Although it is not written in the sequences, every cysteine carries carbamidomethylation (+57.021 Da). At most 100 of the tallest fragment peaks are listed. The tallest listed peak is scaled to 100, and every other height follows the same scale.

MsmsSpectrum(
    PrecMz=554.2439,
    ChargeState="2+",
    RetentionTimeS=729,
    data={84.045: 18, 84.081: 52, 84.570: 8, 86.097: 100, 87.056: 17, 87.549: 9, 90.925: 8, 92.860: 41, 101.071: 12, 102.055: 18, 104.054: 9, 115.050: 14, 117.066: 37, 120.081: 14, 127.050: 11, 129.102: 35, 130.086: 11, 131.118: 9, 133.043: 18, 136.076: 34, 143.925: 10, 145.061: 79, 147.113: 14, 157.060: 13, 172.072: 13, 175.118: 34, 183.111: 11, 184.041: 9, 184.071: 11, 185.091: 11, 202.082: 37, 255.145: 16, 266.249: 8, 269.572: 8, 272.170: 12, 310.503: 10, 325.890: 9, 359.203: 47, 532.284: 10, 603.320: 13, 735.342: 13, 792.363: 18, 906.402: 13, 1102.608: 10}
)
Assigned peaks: 175.118 -> y1+ +R | 272.170 -> y2+ +P | 359.203 -> y3+ +S | 735.342 -> y7+ | 792.363 -> y8+ +G | 906.402 -> y10+ +GG | 145.061 -> b2+ +SG | 202.082 -> b3+ +G | 255.145 -> y2-NH3+ | 127.050 -> b2-H2O+ | 184.071 -> b3-H2O+ | 117.066 -> a2+ | 172.072 -> internal GGG | 120.081 -> imm. F
Possible sequences:
1. SGGGGGGGFDSPR (99%)
Molecular formula: C44H66N16O18
Backbone bonds with an ion: 7 of 12
From protein: Cold-shock protein (LMG27198_23040, A0A9W6GUI4)
Residues: 134-146
Precursor neutral mass: 1106.473 Da
Stretches of unproven order: S1-G2, G7-D10

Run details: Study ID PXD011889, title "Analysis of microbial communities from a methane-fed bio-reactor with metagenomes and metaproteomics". Sample conditions: organism: bioreactor microbial community (Methylocystis, Pseudoxanthomonas, Meiothermus); treatment: methane with selenate as electron acceptor. The digest was prepared with trypsin. Instrument: Q Exactive Plus; fragmentation: HCD.